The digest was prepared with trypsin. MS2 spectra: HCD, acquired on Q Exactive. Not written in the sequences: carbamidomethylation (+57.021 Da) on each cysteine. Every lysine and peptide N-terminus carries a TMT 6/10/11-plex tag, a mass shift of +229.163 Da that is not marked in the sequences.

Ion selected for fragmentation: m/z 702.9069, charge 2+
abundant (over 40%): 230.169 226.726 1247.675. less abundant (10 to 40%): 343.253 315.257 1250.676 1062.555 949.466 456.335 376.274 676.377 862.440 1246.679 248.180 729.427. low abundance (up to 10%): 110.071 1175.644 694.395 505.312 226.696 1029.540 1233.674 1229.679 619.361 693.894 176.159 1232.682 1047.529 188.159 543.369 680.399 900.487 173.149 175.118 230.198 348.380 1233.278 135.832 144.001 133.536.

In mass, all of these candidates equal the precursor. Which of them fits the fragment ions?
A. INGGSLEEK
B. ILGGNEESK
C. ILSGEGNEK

Answer: C (ILSGEGNEK). Matching the b and y ions to the spectrum gives 6 for A, 6 for B and 13 for C.

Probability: 99%
What each peak is:
230.169,tag ion
315.257,a(1)
343.253,b(1)
376.274,y(1)
456.335,b(2)
505.312,y(2)
543.369,b(3)
619.361,y(3)
676.377,y(4)
693.894,precursor-H2O++
694.395,precursor-NH3++
729.427,b(5)
862.440,y(6)
900.487,b(7)
949.466,y(7)
1029.540,b(8)
1062.555,y(8)